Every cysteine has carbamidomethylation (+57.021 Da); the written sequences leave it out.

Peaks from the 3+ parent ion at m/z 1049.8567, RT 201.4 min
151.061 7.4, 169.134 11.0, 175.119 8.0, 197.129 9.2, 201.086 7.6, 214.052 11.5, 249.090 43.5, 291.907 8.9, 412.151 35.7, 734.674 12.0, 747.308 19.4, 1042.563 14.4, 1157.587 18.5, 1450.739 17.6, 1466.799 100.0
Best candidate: TM(+15.99)YVETDVQGELAEVPVLDFVVNHEGLK
Est. probability: 60%
Precursor neutral mass: 3146.548 Da
Fragment assignments: y9 1042.563 | y10 1157.587 | y13 1466.799 | b2 249.090 | b3 412.151 | int(VP-CO) 169.134 | int(VP) 197.129 | int(AE) 201.086

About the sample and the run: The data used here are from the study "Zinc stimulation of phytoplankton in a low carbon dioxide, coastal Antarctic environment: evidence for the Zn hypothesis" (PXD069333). Cleavage enzyme: trypsin. Tandem mass spectra were obtained on Orbitrap Fusion.